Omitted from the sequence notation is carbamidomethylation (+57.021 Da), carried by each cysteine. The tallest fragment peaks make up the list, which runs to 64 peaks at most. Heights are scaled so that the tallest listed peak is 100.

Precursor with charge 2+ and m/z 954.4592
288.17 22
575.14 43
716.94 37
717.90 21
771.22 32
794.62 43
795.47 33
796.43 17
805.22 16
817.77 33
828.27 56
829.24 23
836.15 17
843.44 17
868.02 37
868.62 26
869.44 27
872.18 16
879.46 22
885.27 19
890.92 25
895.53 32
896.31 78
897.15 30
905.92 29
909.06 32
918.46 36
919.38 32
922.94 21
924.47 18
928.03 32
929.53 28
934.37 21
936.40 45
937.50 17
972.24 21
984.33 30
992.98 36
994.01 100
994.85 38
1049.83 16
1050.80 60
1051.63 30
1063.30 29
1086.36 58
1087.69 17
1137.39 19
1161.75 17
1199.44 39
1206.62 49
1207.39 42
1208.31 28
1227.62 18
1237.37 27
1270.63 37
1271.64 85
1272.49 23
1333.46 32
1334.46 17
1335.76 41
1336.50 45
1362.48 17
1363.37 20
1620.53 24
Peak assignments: 288.17 y2; 575.14 y5; 771.22 y7; 805.22 b7-NH3; 828.27 y8; 829.24 y8 13C; 934.37 b8-NH3; 1063.30 b9-NH3; 1086.36 y10; 1137.39 b10; 1199.44 y11; 1333.46 b12; 1334.46 b12 13C; 1362.48 y12; 1620.53 b15
Possible peptides:
* FLGNNYLEEGPVGN[Deamidated]DIR [strong, 95%]
Explained intensity: 22%; Backbone bonds with an ion: 7 of 16; Measured neutral mass: 1906.904 Da

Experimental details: Enzymatic digestion was performed using trypsin. Fragmentation: CID. Fragment m/z values are accurate only to about 0.5.